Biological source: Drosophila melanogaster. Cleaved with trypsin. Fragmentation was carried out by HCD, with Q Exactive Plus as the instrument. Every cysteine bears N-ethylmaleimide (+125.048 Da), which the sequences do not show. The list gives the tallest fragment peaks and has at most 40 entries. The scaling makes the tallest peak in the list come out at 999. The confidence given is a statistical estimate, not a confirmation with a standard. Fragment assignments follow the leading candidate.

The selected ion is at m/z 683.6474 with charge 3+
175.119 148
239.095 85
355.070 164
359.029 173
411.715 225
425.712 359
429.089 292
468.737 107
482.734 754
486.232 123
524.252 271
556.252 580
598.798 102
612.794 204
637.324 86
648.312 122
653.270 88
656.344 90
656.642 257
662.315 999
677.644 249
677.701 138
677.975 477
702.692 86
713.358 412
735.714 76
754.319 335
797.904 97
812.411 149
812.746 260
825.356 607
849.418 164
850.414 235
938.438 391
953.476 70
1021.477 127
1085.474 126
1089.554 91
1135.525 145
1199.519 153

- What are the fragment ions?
  175.119 [y1], 653.270 [y4], 754.319 [y5], 825.356 [y6], 938.438 [y7], 1085.474 [y8], 1199.519 [y9], 486.232 [b4], 713.358 [b7], 850.414 [b8], 425.712 [b8^2], 482.734 [b9^2], 556.252 [b10^2], 612.794 [b11^2], 648.312 [b12^2], 1021.477 [y8-CH4SO], 1135.525 [y9-CH4SO], 662.315 [p-CH4SO^3], 677.644 [p-H2O^3], 677.975 [p-NH3^3]

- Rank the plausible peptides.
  {"VRDDAVGHNM[Oxidation]IATCYSR": "99%"}

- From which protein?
  E3 SUMO-protein ligase RanBP2 (Nup358, A0A0B4K7J2), residues 55 to 71.

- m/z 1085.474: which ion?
  m/z 1085.474: y8, the last 8 residues (MIATCYSR), charge 1+.

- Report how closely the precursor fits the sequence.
  Expected m/z 683.6474; deviation 0.0 ppm.

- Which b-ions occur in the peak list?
  b4, b7, b8, b9, b10, b11 and b12.